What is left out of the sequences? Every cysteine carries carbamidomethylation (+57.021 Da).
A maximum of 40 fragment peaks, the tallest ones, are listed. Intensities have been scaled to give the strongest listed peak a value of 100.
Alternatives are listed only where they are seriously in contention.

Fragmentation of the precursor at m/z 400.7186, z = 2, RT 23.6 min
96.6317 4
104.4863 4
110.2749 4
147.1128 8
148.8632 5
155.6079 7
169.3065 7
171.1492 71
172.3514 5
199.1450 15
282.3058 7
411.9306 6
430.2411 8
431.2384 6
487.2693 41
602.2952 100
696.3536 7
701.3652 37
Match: VVDGPWK
P(correct): 99%
Other possibilities: none in contention
Mods: none; Matched intensity: 82%; Backbone bonds with an ion: 5 of 6; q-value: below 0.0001; Order not fixed by the main ion series: P5-W6
Fragment assignments: 147.1128 y1, 171.1492 a2, 199.1450 b2, 430.2411 y3, 487.2693 y4, 602.2952 y5, 701.3652 y6

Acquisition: Species: Ferrimicrobium acidiphilum DSM 19497. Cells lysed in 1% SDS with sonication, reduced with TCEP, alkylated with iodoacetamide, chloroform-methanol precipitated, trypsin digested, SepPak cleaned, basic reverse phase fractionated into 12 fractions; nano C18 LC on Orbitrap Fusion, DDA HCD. Sample conditions: strain: DSM 19497; material: cells. The peptides come from proteins digested with trypsin. The instrument in this experiment was Orbitrap Fusion; ions were fragmented by HCD.